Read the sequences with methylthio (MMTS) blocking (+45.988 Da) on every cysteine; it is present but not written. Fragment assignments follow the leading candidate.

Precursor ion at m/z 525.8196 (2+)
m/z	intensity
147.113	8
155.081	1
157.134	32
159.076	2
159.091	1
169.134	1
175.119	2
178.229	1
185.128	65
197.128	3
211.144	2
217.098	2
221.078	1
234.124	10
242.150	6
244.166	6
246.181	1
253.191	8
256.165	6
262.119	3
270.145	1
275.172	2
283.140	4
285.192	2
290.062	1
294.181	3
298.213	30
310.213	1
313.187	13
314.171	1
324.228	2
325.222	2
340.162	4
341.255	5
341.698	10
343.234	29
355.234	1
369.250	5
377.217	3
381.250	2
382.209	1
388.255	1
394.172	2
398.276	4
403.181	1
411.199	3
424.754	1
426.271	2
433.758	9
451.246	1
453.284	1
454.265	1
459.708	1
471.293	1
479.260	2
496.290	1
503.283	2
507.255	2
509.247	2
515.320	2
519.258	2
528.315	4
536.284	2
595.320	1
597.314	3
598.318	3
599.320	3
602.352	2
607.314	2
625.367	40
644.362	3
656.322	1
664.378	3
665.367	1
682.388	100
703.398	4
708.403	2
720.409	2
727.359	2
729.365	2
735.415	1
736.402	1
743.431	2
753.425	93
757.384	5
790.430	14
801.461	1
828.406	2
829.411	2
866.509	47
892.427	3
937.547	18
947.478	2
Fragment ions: y1 (147.113), y2 (246.181), y3 (343.234), y4 (471.293), y5 (528.315), y6 (625.367), y6^2 (313.187), y7 (682.388), y7^2 (341.698), y8 (753.425), y8^2 (377.217), y9 (866.509), y9^2 (433.758), y10 (937.547), b2 (185.128), b3 (298.213), b4 (369.250), b5 (426.271), b8 (708.403), y3-18 (325.222), y4-18 (453.284), y4-17 (454.265), y7-17 (665.367), y8-17 (736.402), a2 (157.134), a4 (341.255), a5 (398.276), int(GP) (155.081), int(PV-28) (169.134), int(PV) (197.128), int(LAG) (242.150), int(ALA) (256.165), int(PGQ) (283.140), int(GPGQ) (340.162), int(GQPV) (382.209), int(PGQPV) (479.260)
Proposed sequence: LALAGPGQPVK
Confidence: 99%
Alternatives: none close
Elemental formula: C48H83N13O13
Monoisotopic mass: 1049.6233 Da
Precursor mass error: +1.3 ppm
Bonds covered: 10 of 10
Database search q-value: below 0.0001
Observed mass: 1049.625 Da
Stretches of unproven order: none

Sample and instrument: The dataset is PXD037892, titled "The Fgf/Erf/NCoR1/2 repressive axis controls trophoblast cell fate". The biological source of the sample is Mus musculus. Sample details: strain: TSGFP trophoblast stem cell line; material: trophoblast stem cells; genotype: Tbl1x-3xFlag overexpression; treatment: PD0325901; dose: 3 µM; extract: anti-FLAG co-immunoprecipitation of nuclear extract, on-bead digest; method: Orbitrap Fusion Lumos. For digestion, trypsin was used. Fragmentation was done with HCD.